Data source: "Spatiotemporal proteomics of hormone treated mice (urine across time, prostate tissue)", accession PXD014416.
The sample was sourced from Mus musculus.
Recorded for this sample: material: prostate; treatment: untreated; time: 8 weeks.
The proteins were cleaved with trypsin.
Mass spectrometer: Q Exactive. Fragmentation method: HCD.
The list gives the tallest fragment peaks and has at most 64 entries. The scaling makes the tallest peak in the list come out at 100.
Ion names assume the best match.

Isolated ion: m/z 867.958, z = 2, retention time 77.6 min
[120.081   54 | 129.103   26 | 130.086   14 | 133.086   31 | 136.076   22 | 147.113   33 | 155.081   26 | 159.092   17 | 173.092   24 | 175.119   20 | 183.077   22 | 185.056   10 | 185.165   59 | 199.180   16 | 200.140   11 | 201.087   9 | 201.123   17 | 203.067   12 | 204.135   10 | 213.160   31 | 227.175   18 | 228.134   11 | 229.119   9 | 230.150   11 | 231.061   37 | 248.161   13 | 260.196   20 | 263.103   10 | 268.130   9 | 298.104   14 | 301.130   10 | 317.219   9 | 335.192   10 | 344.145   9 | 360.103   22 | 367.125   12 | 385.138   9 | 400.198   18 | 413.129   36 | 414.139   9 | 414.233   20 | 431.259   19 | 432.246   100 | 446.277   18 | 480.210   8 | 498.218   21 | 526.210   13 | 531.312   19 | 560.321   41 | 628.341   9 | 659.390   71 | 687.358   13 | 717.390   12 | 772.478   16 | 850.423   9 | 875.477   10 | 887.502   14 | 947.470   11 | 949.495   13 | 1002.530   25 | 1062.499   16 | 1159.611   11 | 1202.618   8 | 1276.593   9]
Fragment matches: y1 at 147.113, y2 at 248.161, y3 at 335.192, y4 at 432.246, y5 at 531.312, y6 at 717.390, y11 at 1159.611, b2 at 213.160, y1-H2O at 129.103, y1-NH3 at 130.086, y2-H2O at 230.150, y4-H2O at 414.233, a2 at 185.165, F immonium at 120.081, W immonium at 159.092
Candidates, best first:
1. VIFDTGSANLWVPSTK	almost certain
PTMs: none; Intensity explained: 34%; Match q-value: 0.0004; Measured neutral mass: 1733.901 Da